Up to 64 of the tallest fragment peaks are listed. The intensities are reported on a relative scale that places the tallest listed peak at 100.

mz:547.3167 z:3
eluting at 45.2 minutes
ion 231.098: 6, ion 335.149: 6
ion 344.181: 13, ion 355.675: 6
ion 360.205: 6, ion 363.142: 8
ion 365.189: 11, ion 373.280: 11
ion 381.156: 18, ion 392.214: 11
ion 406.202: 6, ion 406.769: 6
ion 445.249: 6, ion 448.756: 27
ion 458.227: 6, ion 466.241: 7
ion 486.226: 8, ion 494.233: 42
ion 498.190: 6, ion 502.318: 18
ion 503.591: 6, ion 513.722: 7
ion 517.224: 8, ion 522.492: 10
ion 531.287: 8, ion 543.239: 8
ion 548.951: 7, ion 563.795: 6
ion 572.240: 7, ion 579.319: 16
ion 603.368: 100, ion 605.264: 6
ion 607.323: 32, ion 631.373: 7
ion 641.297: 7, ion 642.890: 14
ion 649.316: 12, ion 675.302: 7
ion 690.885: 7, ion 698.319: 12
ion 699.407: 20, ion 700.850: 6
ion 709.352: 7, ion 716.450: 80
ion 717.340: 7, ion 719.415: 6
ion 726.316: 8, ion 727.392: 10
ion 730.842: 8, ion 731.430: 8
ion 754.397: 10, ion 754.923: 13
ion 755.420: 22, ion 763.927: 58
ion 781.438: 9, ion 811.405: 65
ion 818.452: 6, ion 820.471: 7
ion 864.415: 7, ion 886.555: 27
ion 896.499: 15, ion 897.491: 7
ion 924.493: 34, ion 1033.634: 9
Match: IENHIFGIITELLK (prob. 0.99)
Mods: none
Calculated monoisotopic mass: 1638.9345 Da
Error: -3.8 ppm
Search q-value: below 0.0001
Peak assignments: y3 373.280, y4 502.318, y5 603.368, y6 716.450, y8 886.555, y9 1033.634, y12++ 699.407, y13++ 763.927, b4 494.233, b5 607.323, b6 754.397, b7 811.405, b7++ 406.202, b8 924.493, b12++ 690.885, y13-H2O++ 754.923, y13-NH3++ 755.420, a4 466.241, a5 579.319, a8 896.499, precursor++ 820.471, internal-TE 231.098, internal-ITE 344.181, internal-NHI 365.189

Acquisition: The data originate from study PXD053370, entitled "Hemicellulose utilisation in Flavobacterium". The analysed material came from Flavobacterium sp. F52. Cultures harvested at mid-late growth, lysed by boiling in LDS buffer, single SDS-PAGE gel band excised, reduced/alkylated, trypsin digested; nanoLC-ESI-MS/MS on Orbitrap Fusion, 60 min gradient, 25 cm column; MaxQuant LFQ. Experimental condition: strain: DSM2064 (UW101); material: whole cells; medium: minimal A medium with glucose. The enzyme used for digestion was trypsin. Instrument = Orbitrap Fusion.